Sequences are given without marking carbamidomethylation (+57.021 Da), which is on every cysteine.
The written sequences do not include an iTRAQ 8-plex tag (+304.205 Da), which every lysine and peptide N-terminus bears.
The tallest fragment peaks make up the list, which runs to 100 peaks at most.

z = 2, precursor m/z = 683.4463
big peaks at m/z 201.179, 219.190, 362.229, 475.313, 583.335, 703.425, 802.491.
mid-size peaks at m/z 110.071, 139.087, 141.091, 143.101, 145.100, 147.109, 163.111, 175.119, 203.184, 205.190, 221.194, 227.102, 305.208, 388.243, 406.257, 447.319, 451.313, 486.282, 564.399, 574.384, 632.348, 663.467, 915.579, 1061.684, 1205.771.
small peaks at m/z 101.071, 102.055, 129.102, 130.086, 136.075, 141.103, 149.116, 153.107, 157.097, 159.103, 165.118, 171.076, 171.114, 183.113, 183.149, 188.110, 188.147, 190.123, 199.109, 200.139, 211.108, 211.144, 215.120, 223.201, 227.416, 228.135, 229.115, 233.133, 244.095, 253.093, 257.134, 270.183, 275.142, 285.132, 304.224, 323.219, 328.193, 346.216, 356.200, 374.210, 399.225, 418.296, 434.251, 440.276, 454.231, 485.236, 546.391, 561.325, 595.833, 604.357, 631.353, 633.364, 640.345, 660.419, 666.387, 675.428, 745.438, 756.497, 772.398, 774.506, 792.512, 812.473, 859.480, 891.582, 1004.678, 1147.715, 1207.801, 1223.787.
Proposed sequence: GIVEVLK
Match confidence: likely, 65%
Not ruled out: GLVEVIK, unlikely, 35%
The sequence fits with Ile and with Leu.
Observed mass: 1364.878 Da
Explained peaks under the best match: 102.055 immonium E, 305.208 intact tag, 362.229 b1, 388.243 y4-NH3++, 447.319 a2, 451.313 y1, 475.313 b2, 546.391 a3, 564.399 y2, 574.384 b3, 663.467 y3, 675.428 a4, 703.425 b4, 774.506 y4-H2O, 792.512 y4, 802.491 b5, 891.582 y5, 915.579 b6, 1004.678 y6

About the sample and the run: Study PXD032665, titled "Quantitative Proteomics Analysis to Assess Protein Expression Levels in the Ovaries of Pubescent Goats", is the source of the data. The sample material stems from Capra hircus. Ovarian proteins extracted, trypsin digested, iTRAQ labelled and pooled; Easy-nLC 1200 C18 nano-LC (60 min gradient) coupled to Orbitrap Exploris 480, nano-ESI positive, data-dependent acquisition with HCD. The sample: strain: Anhui white goat; material: ovary; itraq mix: prepubertal and pubertal ovaries. Digest: trypsin.